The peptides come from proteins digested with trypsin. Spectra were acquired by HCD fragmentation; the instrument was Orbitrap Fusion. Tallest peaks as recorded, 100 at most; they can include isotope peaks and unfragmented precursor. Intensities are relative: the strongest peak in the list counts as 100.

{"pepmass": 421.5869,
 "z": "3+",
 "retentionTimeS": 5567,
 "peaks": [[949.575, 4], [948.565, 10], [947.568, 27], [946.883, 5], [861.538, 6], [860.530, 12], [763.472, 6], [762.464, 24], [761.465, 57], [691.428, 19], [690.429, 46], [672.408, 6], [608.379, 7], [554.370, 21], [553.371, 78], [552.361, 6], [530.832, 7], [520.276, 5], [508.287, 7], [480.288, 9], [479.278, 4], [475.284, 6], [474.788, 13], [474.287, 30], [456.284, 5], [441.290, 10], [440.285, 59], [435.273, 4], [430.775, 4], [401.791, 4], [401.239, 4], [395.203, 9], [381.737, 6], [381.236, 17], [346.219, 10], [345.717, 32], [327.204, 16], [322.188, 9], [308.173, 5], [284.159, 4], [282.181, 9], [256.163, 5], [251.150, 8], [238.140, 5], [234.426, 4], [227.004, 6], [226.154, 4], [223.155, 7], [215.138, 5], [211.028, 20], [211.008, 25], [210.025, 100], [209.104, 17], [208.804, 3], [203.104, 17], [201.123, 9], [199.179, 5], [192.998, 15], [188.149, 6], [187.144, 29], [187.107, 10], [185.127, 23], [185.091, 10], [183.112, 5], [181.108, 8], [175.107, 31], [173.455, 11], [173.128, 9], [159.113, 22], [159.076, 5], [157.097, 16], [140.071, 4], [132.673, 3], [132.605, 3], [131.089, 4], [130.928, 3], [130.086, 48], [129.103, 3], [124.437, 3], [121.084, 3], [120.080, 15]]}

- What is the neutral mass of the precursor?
  Take the m/z, subtract 1.00728, multiply what remains by 3, and you get 1261.739 Da.

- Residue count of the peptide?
  Length: 12 residues.

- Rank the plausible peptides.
  TTISVAHLLAAR(+10.01)
Estimated probability: 99%

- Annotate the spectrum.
  553.37 y(5) | 440.29 y(4) | 761.47 y(7) | 690.43 y(6) | 345.72 y(6) 2+ | 175.11 a(2) | 474.29 y(9) 2+ | 187.14 TI-CO internal | 947.57 y(9) | 762.46 y(7) isotope | 185.13 y(1) | 159.11 SV-CO internal | 554.37 y(5) isotope | 691.43 y(6) isotope | 209.10 AH internal | 381.24 y(7) 2+ | 203.10 b(2) | 327.20 y(3) | 474.79 y(9) 2+ isotope | 860.53 y(8) | 948.57 y(9) isotope | 187.11 SV internal | 185.09 b(2)-H2O | 346.22 y(6) 2+ isotope | 441.29 y(4) isotope | 173.13 IS-CO internal | 395.20 SVAH internal | 322.19 AHL internal | 201.12 IS internal | 181.11 AH-CO internal | 251.15 HL internal | 530.83 y(10) 2+ | 223.16 HL-CO internal | 763.47 y(7) 2nd isotope | 861.54 y(8) isotope | 381.74 y(7) 2+ isotope | 188.15 TI-CO internal isotope | 308.17 VAH internal | 256.16 y(2) | 183.11 IS-H2O internal | 215.14 TI internal | 430.78 y(8) 2+ | 401.24 TISV internal | 949.58 y(9) 2nd isotope | 435.27 AHLL internal